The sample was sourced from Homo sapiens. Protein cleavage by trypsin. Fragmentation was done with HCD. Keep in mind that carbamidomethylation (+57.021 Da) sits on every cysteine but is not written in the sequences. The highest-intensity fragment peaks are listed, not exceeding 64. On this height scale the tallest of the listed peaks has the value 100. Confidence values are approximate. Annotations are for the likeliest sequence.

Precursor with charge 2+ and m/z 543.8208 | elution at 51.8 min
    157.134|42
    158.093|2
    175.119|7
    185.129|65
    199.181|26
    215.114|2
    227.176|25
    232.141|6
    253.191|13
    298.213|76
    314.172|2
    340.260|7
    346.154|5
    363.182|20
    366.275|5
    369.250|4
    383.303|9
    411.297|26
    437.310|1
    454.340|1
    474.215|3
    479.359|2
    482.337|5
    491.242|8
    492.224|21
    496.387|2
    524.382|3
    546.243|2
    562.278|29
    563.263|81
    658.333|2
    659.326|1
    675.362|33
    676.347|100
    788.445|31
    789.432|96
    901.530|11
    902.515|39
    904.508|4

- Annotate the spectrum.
  a2+ (157.134), y1-NH3+ (158.093), y1+ (175.119), b2+ (185.129), LI-CO internal (199.181), y2-NH3+ (215.114), LI internal (227.176), y2+ (232.141), b3+ (298.213), LAQ[+0.9840] internal (314.172), LIL internal (340.260), y3-NH3+ (346.154), y3+ (363.182), a4+ (383.303), b4+ (411.297), y4-H2O+ (474.215), y4+ (492.224), a5+ (496.387), b5+ (524.382), y5+ (563.263), y6-NH3+ (659.326), y6+ (676.347), y7+ (789.432), y8+ (902.515)

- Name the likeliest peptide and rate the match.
  ALILLAQ[+0.9840]MGR (99%)

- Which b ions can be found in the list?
  b2, b3, b4 and b5.

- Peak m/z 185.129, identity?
  The peak at m/z 185.129 is b2+: the first 2 residues (AL), charge 1+.

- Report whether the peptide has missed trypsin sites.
  No missed cleavages.

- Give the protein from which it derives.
  Interferon alpha-16 (IFNA16, P05015), residues 37 to 46; it is shared, with other genes numbering 4.